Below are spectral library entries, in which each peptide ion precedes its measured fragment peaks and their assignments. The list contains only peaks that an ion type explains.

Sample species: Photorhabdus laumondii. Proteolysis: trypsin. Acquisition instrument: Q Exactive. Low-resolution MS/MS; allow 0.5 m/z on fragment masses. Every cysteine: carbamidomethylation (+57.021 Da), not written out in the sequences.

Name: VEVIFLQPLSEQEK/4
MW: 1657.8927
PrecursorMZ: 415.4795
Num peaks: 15
120.08 8 imm. F
129.10 100 y1-H2O
147.11 45 y1
201.12 8 a2
211.14 8 b2-H2O
441.23 5 b4
533.29 22 y4
554.81 10 b10-H2O++
563.81 11 b10++
620.33 16 y5
621.33 6 y5 M+1
701.35 11 b6
702.35 5 b6 M+1
829.44 8 b7
830.45 9 y7
Probability: 0.99